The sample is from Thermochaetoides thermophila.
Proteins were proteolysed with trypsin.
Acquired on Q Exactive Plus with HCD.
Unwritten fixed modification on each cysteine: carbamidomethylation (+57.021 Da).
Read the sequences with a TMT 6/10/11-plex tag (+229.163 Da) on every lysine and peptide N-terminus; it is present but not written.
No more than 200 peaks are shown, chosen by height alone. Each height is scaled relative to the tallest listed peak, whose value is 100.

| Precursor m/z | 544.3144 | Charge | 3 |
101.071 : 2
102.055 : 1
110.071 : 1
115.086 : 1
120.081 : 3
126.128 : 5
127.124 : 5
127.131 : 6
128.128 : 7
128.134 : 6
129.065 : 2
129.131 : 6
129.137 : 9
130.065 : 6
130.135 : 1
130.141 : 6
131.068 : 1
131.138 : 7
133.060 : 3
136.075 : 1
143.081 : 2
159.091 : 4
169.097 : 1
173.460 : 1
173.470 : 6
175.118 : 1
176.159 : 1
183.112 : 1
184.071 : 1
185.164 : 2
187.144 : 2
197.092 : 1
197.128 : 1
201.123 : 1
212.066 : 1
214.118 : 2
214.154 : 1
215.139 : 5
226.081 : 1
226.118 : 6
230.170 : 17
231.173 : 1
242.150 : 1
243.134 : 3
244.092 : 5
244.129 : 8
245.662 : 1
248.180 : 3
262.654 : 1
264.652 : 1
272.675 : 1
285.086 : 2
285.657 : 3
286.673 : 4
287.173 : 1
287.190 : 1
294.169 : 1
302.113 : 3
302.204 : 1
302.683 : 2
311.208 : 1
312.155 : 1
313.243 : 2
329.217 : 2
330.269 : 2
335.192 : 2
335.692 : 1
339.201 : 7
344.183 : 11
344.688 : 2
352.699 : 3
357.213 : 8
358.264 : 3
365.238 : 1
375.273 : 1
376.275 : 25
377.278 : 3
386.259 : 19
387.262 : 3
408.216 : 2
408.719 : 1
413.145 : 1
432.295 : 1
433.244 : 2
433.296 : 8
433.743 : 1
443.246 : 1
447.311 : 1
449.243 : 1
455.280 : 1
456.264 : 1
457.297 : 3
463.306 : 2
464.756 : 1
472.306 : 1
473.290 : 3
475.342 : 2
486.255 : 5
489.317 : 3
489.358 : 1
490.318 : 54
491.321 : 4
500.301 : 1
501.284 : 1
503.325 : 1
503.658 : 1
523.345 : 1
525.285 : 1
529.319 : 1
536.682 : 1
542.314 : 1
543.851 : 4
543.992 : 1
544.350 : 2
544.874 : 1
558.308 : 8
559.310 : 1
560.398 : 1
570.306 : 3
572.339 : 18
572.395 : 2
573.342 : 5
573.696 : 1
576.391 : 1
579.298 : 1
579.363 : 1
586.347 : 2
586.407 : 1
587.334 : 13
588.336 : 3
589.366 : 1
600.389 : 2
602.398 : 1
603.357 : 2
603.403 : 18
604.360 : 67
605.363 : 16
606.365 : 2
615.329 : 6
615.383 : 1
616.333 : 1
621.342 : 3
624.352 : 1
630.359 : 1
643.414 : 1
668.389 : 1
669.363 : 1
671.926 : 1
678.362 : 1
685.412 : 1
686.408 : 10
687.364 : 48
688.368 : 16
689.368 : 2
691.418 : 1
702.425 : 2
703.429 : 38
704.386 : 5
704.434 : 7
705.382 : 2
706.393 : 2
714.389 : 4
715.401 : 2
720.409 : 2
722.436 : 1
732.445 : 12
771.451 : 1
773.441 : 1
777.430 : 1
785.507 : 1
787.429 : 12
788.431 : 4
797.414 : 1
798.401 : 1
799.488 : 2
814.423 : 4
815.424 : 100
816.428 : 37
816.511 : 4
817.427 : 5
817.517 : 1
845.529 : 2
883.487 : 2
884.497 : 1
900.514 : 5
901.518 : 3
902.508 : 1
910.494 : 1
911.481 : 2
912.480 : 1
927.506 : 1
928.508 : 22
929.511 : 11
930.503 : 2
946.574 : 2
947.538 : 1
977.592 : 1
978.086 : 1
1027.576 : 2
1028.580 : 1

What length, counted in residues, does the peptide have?
10 amino acid residues.

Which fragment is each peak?
y1 = 376.275 | y2 = 490.318 | y2++ = 245.662 | y3 = 604.360 | y3++ = 302.683 | y4 = 703.429 | y5 = 816.511 | b1 = 287.190 | b2 = 386.259 | b3 = 572.339 | b4 = 687.364 | b5 = 815.424 | b6 = 928.508 | b7 = 1027.576 | y2-H2O = 472.306 | y2-NH3 = 473.290 | y3-H2O = 586.347 | y3-NH3 = 587.334 | y3-NH3++ = 294.169 | y4-NH3 = 686.408 | y5-NH3 = 799.488 | b5-H2O = 797.414 | b5-NH3 = 798.401 | b6-H2O = 910.494 | b6-NH3 = 911.481 | a2 = 358.264 | a5 = 787.429 | a6 = 900.514 | VN internal = 214.118 | QI-CO internal = 214.154 | QI internal = 242.150 | DQ internal = 244.092 | WD internal = 302.113 | immonium Q = 101.071 | immonium W = 159.091 | whole tag = 230.170 | reporter ion = 126.128 | reporter ion = 127.124 | reporter ion = 127.131 | reporter ion = 128.128 | reporter ion = 128.134 | reporter ion = 129.131 | reporter ion = 129.137 | reporter ion = 130.135 | reporter ion = 130.141 | reporter ion = 131.138 | whole tag M+1 = 231.173 | y1 M+1 = 377.278 | b2 M+1 = 387.262 | y2 M+1 = 491.321 | b3 M+1 = 573.342 | y3-NH3 M+1 = 588.336 | y3 M+1 = 605.363 | y3 M+2 = 606.365 | b4 M+1 = 688.368 | b4 M+2 = 689.368 | y4 M+1 = 704.434 | a5 M+1 = 788.431 | b5 M+1 = 816.428 | b5 M+2 = 817.427 | y5 M+1 = 817.517 | a6 M+1 = 901.518 | b6-NH3 M+1 = 912.480 | b6 M+1 = 929.511 | b7 M+1 = 1028.580

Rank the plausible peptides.
GVWDQIVNNK, probability 99%

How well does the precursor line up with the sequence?
Theoretical m/z 544.3154; mass error -1.9 ppm.

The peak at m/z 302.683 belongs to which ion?
The m/z 302.683 peak is y3++, meaning the last 3 residues (NNK), charge 2+.

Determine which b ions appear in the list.
b1, b2, b3, b4, b5, b6 and b7.

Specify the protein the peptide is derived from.
GB1/RHD3-type G domain-containing protein (SEY1, G0RYQ1, Chaetomium thermophilum), residues 298 to 307.